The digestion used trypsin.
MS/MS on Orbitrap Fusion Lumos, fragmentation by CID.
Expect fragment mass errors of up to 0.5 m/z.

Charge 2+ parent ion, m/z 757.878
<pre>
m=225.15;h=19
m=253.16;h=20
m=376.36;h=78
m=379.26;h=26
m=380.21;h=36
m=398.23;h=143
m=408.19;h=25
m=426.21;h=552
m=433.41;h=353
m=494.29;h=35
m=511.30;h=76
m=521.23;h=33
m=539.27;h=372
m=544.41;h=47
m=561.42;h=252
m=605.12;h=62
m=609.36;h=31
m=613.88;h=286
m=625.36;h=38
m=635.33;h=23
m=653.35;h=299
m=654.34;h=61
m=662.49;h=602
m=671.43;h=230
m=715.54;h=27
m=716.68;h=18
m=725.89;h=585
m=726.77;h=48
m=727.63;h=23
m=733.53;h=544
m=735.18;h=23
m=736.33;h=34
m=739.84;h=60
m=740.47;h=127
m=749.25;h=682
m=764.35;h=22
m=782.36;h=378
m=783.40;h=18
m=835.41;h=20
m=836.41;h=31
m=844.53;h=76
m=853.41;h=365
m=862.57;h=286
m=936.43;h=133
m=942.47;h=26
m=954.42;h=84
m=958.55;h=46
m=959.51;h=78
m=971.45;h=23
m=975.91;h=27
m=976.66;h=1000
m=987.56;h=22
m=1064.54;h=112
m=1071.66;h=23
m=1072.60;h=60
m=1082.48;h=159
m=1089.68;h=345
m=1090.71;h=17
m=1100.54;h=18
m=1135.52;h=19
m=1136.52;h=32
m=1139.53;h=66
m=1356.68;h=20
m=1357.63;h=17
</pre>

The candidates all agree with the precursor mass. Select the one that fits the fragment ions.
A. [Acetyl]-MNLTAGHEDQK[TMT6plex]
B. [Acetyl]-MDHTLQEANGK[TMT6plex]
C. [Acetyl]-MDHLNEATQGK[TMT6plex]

C fits best. Counting the matched b and y ions gives 5 for A, 9 for B and 18 for C.

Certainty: 0.99
Annotated peaks: 976.66 [y7] | 749.25 [prec-H2O++] | 662.49 [y4] | 426.21 [b3] | 733.53 [y5] | 782.36 [b6] | 539.27 [b4] | 853.41 [b7] | 433.41 [y2] | 1089.68 [y8] | 653.35 [b5] | 613.88 [y9++] | 862.57 [y6] | 561.42 [y3] | 671.43 [y10++] | 1082.48 [b9] | 398.23 [a3] | 936.43 [b8-H2O] | 1064.54 [b9-H2O] | 954.42 [b8] | 959.51 [y7-NH3] | 376.36 [y1] | 511.30 [a4] | 844.53 [y6-H2O] | 1139.53 [b10] | 654.34 [b5 M+1] | 1072.60 [y8-NH3] | 544.41 [y3-NH3] | 958.55 [y7-H2O] | 625.36 [a5] | 521.23 [b4-H2O] | 836.41 [b7-NH3] | 715.54 [y5-H2O] | 408.19 [b3-H2O] | 635.33 [b5-H2O] | 1071.66 [y8-H2O] | 764.35 [b6-H2O] | 835.41 [b7-H2O] | 783.40 [b6 M+1] | 1090.71 [y8 M+1]